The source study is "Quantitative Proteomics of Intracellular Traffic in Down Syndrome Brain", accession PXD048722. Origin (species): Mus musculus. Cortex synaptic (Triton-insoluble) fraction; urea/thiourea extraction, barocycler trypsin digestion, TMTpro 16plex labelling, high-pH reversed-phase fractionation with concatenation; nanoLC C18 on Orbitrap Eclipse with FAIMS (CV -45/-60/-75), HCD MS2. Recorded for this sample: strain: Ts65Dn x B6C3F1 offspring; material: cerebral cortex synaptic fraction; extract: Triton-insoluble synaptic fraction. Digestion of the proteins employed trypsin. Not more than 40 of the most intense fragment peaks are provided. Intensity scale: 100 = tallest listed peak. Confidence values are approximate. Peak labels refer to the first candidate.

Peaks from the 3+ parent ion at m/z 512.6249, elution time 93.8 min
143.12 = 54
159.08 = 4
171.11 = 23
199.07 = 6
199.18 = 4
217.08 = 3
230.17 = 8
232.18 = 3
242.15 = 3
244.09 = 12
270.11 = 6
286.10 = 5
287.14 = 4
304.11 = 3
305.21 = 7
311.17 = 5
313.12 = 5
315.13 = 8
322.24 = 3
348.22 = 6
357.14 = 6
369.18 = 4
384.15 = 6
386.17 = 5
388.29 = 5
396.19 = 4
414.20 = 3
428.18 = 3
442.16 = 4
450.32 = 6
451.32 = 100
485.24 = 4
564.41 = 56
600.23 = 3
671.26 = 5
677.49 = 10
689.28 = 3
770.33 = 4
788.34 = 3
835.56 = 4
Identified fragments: 451.32 -> y1 | 564.41 -> y2 | 677.49 -> y3 | 835.56 -> y5 | 171.11 -> b2 | 242.15 -> b3 | 414.20 -> b5 | 485.24 -> b6 | 788.34 -> b9 | 396.19 -> b5-18 | 770.33 -> b9-18 | 143.12 -> a2 | 159.08 -> AS internal | 199.07 -> SE-18 internal | 217.08 -> SE internal | 244.09 -> AGD internal | 286.10 -> SES-18 internal | 304.11 -> SES internal | 315.13 -> AGDA internal | 305.21 -> whole tag
ID: AVAGDASESALLK[+304.2071]
Assignment confidence: 0.99
Could also be: none
Theoretical neutral mass: 1534.8527 Da; Share of listed intensity explained: 77%; Backbone bonds with an ion: 9 of 12; Protein's organism: Mus musculus; Observed mass: 1534.853 Da